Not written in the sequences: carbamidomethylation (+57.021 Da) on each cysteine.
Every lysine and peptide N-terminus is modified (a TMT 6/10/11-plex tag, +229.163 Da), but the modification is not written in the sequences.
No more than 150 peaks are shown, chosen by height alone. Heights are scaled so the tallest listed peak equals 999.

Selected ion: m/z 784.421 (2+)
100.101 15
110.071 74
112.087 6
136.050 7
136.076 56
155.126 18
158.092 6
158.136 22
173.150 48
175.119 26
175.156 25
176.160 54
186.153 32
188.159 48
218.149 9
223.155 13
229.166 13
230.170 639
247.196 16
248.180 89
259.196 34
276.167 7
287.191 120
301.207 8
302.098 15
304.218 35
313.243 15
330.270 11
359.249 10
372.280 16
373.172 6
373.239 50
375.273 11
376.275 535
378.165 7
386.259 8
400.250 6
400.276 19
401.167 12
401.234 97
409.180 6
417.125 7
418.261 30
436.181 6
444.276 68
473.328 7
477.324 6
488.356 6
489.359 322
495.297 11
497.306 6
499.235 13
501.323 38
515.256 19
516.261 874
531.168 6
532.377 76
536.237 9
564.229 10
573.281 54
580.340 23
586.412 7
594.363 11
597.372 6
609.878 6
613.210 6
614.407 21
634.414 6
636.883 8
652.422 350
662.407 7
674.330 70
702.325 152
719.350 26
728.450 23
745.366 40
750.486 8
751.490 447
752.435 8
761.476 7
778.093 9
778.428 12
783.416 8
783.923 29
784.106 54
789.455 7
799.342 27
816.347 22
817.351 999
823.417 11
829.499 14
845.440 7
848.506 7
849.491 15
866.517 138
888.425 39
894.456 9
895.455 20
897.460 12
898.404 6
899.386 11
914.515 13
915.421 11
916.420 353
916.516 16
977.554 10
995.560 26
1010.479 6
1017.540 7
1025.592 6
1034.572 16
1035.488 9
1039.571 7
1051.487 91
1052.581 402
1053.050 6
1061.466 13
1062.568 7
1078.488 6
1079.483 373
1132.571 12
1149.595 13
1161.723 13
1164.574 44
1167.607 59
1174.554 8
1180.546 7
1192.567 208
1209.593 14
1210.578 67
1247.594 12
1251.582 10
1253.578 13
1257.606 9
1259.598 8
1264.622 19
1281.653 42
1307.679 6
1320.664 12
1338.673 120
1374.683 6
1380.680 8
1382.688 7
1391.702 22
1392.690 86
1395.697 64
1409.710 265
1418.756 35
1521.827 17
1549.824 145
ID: GNDGEDVYLK (99%)
Mods: only the fixed ones; Monoisotopic mass: 1566.8295 Da; Backbone bonds with an ion: 9 of 9; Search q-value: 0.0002; Protein: Aconitate hydratase A (acnA, P63433); Protein positions: 584-593; Residues the ladder does not order: none
Marked peaks:
y1: 376.28
y2: 489.36
y3: 652.42
y4: 751.49
y5: 866.52
y6: 995.56
y7: 1052.58
y8: 1167.61
y9: 1281.65
b1: 287.19
b2: 401.23
b3: 516.26
b4: 573.28
b5: 702.33
b6: 817.35
b7: 916.42
b8: 1079.48
b9: 1192.57
y1-NH3: 359.25
y3-H2O: 634.41
y5-H2O: 848.51
y5-NH3: 849.49
y6-H2O: 977.55
y7-H2O: 1034.57
y8-H2O: 1149.60
y9-NH3: 1264.62
b3-NH3: 499.24
b6-H2O: 799.34
b7-H2O: 898.40
b7-NH3: 899.39
b8-H2O: 1061.47
b9-H2O: 1174.55
a1: 259.20
a2: 373.24
a5: 674.33
a7: 888.43
a8: 1051.49
a9: 1164.57
int(DGE): 302.10
int(DVY): 378.17
int(GEDV): 401.17
int(DGED): 417.13
imm. Y: 136.08
intact tag: 230.17

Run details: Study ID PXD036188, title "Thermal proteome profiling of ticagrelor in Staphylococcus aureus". Biological source: Staphylococcus aureus. Sample conditions: tmt mix: ticagrelor doses and temperatures (2D thermal proteome profiling). Peptides were produced with trypsin as the protease. These spectra were measured on Q Exactive.